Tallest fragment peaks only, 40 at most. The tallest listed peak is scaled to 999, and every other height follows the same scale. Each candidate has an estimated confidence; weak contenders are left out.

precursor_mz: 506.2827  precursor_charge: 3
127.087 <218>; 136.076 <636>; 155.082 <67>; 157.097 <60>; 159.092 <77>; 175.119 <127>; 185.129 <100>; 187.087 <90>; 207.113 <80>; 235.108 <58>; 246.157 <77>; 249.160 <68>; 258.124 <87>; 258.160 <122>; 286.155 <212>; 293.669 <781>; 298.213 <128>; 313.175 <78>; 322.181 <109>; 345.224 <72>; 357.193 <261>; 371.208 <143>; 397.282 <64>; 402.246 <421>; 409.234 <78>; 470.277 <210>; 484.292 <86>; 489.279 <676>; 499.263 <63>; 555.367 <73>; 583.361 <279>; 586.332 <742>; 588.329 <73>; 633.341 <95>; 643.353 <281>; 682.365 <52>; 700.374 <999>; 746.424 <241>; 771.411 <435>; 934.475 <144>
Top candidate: VWALLYAGGPSGVAR [near certain, 99%]
PTMs: none; Molecular formula: C71H109N19O18; Calculated mass: 1515.8198 Da; Mass error: +4.3 ppm; Bond coverage: 13 of 14; Measured neutral mass: 1515.826 Da; Order not fixed by the main ion series: V1-W2
Marked peaks:
ion	m/z
y1+	175.119
y2+	246.157
y3+	345.224
y4+	402.246
y5+	489.279
y6+	586.332
y6++	293.669
y7+	643.353
y7++	322.181
y8+	700.374
y9+	771.411
y10+	934.475
b2+	286.155
b3+	357.193
b4+	470.277
b5+	583.361
b6+	746.424
y7-H2O++	313.175
y8-H2O+	682.365
a2+	258.160
a5+	555.367
int GP-CO	127.087
int GP	155.082
int GV	157.097
int AL	185.129
int YA-CO	207.113
int YA	235.108
int WA	258.124
int ALL	298.213
int WAL	371.208
int WALL	484.292
Imm-Y	136.076
Imm-W	159.092

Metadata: Source species: Homo sapiens. Cleaved with trypsin. The method of fragmentation was HCD.